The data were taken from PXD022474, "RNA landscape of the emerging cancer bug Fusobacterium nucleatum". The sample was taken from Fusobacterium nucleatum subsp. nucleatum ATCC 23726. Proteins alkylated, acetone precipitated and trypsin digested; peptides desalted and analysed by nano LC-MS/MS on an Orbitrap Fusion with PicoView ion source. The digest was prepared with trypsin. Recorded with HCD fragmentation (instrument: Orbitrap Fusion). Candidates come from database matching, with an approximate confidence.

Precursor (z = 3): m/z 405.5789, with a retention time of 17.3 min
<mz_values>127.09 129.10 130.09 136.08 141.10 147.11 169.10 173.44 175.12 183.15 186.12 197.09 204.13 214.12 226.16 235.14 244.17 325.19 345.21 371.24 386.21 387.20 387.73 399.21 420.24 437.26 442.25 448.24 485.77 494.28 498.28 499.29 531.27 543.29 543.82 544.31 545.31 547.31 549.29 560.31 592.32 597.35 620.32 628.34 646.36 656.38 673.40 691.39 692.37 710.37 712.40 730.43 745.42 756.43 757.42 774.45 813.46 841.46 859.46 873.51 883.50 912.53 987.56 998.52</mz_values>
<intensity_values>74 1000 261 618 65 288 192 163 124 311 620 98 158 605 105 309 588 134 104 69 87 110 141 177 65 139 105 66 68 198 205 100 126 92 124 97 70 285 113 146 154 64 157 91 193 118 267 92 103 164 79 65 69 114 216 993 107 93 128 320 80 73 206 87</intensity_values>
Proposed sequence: KVNVTLRQEK (prob. 99%)
PTMs: none
Molecular formula: C52H95N17O16
Calculated monoisotopic mass: 1213.7143 Da
Matched intensity: 40%
Cleavages seen: 7 of 9
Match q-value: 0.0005
Protein match: Probable dual-specificity RNA methyltransferase RlmN (rlmN, Q8RFZ9)
Organism: Fusobacterium nucleatum
Observed mass: 1213.715 Da
Residues the ladder does not order: R7-E9
Fragment assignments: y1-H2O (129.10), y6 (774.45), y7 (873.51), y1 (147.11), y5 (673.40), y1-NH3 (130.09), y6-NH3 (757.42), y8 (987.56), y8(2+) (494.28), y4 (560.31), y6(2+) (387.73), y7(2+) (437.26), b3-NH3 (325.19), y9(2+) (543.82), y5-NH3 (656.38), y6-H2O (756.43), y4-NH3 (543.29), y3-H2O (386.21), int TLR (371.24), y8-NH3(2+) (485.77)